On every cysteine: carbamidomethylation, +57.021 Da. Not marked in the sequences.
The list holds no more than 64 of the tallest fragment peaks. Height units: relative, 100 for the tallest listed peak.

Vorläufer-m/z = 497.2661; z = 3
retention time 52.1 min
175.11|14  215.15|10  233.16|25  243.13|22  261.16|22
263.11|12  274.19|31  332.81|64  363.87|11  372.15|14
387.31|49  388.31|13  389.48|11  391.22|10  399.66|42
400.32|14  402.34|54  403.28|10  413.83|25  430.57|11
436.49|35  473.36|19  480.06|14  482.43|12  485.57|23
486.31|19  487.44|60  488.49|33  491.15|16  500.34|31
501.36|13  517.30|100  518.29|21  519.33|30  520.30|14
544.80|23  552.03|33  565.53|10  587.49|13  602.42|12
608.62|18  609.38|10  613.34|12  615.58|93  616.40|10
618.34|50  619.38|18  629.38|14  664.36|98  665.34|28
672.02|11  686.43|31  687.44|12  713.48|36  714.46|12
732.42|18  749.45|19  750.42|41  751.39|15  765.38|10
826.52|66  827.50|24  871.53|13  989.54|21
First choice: FLVHSEIFDQVR (0.99)
Molecular formula: C69H104N18O19; Intensity explained: 51%; Backbone bonds with an ion: 8 of 11; Residues the ladder does not order: V3-E6
Ions assigned:
175.11|14 [y1]  215.15|10 [n/a]  233.16|25 [a2]  243.13|22 [n/a]  261.16|22 [b2]
263.11|12 [n/a]  274.19|31 [y2]  332.81|64 [y5++]  363.87|11 [n/a]  372.15|14 [n/a]
387.31|49 [n/a]  388.31|13 [n/a]  389.48|11 [n/a]  391.22|10 [n/a]  399.66|42 [n/a]
400.32|14 [n/a]  402.34|54 [y3]  403.28|10 [y3 iso1]  413.83|25 [b7++]  430.57|11 [n/a]
436.49|35 [n/a]  473.36|19 [n/a]  480.06|14 [n/a]  482.43|12 [n/a]  485.57|23 [n/a]
486.31|19 [n/a]  487.44|60 [b8++]  488.49|33 [n/a]  491.15|16 [n/a]  500.34|31 [y4-NH3]
501.36|13 [y4-NH3 iso1]  517.30|100 [y4]  518.29|21 [y4 iso1]  519.33|30 [n/a]  520.30|14 [n/a]
544.80|23 [b9++]  552.03|33 [n/a]  565.53|10 [n/a]  587.49|13 [n/a]  602.42|12 [n/a]
608.62|18 [n/a]  609.38|10 [n/a]  613.34|12 [n/a]  615.58|93 [y10++]  616.40|10 [n/a]
618.34|50 [n/a]  619.38|18 [n/a]  629.38|14 [n/a]  664.36|98 [y5]  665.34|28 [y5 iso1]
672.02|11 [y11++]  686.43|31 [n/a]  687.44|12 [n/a]  713.48|36 [b6]  714.46|12 [b6 iso1]
732.42|18 [n/a]  749.45|19 [n/a]  750.42|41 [n/a]  751.39|15 [n/a]  765.38|10 [n/a]
826.52|66 [b7]  827.50|24 [b7 iso1]  871.53|13 [n/a]  989.54|21 [n/a]

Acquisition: Sample source (organism): Cutibacterium granulosum DSM 20700. Proteins were subjected to digestion with trypsin. The spectra come from Orbitrap Fusion Lumos, and fragmentation was by CID. Fragment masses are of low resolution, good to about 0.5 m/z.